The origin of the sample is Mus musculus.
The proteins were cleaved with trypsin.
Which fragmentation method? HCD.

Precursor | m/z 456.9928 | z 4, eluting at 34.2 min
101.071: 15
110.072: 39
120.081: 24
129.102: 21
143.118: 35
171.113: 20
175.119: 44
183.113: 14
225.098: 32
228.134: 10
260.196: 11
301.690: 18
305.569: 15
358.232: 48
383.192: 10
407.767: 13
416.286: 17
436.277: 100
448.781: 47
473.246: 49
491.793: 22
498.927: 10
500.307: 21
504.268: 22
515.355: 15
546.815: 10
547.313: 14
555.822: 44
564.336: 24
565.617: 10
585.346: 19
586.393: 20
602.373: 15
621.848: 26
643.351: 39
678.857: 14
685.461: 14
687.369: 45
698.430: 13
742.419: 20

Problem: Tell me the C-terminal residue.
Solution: Arginine [R].

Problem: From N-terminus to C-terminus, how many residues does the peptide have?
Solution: It contains 16 residues.

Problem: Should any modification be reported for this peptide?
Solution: No, nothing to report.

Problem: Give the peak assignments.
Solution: [(101.071, "immonium Q"), (110.072, "immonium H"), (175.119, "y1"), (225.098, "int SH"), (228.134, "b2"), (301.690, "y5++"), (358.232, "y6++"), (407.767, "y7++"), (436.277, "y8++"), (491.793, "y9-NH3++"), (500.307, "y9++"), (504.268, "y13+++"), (555.822, "y10-NH3++"), (564.336, "y10++"), (585.346, "y5-NH3"), (602.373, "y5"), (621.848, "y11++"), (678.857, "y12-NH3++"), (687.369, "y12++"), (698.430, "y6-NH3")]

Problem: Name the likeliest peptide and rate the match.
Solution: LNSHMDQQGVISAIRR
Reliability: high
Alternative assignments: nothing close